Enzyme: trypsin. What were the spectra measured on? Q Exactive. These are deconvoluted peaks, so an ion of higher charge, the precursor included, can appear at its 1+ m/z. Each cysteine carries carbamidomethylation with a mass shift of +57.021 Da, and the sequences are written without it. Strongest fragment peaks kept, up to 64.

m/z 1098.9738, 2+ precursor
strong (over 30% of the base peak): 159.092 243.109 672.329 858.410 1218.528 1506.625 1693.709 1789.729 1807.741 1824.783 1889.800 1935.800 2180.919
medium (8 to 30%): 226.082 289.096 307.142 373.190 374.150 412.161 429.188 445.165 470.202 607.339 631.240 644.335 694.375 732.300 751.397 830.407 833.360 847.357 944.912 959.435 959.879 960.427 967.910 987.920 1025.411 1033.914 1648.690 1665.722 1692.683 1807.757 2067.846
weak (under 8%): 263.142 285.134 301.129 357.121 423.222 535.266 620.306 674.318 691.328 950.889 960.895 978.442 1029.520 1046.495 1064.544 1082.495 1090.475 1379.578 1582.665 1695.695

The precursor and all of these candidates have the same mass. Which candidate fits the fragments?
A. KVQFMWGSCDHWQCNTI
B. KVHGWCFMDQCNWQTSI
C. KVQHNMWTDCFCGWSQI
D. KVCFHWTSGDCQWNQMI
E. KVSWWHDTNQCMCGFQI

D - KVCFHWTSGDCQWNQMI. Compare the matched b and y ions: 0 for A, 0 for B, 1 for C, 10 for D and 0 for E.

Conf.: 0.99
Peak assignments:
263.14  y2+
691.33  y5+
535.27  b4+
672.33  b5+
858.41  b6+
1046.50  b8+
1218.53  b10+
1506.63  b12+
1692.68  b13+
967.91  b15++
373.19  y3-H2O+
1789.73  b14-NH3+
644.34  a5+
1090.48  prec-NH3++
374.15  int(NQM)
429.19  int(QWN)
445.17  int(CFH)
631.24  int(CFHW)
159.09  imm(W)